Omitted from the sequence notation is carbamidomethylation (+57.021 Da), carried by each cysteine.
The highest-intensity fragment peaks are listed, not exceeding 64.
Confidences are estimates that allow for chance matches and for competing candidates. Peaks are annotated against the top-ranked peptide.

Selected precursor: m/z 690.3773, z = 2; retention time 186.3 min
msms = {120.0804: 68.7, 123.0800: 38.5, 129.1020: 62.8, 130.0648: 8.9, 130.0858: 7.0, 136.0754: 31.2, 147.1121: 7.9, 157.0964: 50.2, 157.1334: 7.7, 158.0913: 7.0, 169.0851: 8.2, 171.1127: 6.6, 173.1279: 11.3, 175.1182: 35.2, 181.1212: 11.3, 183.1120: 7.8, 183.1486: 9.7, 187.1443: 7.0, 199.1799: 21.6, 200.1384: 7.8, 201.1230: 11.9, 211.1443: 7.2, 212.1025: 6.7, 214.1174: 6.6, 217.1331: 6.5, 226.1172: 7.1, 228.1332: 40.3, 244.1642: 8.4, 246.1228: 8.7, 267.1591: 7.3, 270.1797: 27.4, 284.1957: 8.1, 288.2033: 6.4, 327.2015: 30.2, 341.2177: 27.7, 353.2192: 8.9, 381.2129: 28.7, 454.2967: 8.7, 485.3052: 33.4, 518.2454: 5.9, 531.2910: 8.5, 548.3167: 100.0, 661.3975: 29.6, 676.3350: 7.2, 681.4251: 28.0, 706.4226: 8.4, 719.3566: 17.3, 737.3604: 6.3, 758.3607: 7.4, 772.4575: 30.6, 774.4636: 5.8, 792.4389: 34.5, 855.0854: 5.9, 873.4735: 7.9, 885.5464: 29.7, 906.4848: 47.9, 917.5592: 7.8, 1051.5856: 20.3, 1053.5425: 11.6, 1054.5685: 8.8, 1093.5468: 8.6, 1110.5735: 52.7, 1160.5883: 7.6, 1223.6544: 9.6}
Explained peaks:
y(1) 175.1182
y(2) 288.2033
y(4) 548.3167
y(5) 661.3975
y(6) 792.4389
y(7) 906.4848
y(8) 1053.5425
y(9) 1110.5735
y(10) 1223.6544
b(1) 157.0964
b(2) 270.1797
b(3) 327.2015
b(6) 719.3566
y(1)-NH3 158.0913
y(4)-NH3 531.2910
y(9)-NH3 1093.5468
a(1) 129.1020
internal LG 171.1127
internal IP-CO 183.1486
internal IP 211.1443
immonium F 120.0804
immonium Y 136.0754
Sequence: (+43.01)-LLGFNMIPYLR
Probability correct: 99%
Lower-ranked matches: none close
PTMs: carbamylation on the N-terminus | Chemical formula: C65H102N16O15S | Error: -2.2 ppm | Intensity explained: 55% | Cleavages seen: 9 of 10 | Source protein: Kinetochore-associated protein 1 (KNTC1, P50748) | Residues: 1986-1996 | Taxon: Homo sapiens | Observed mass: 1378.740 Da

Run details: The sample is from Homo sapiens. Proteolysis was carried out with trypsin. Fragmented using HCD.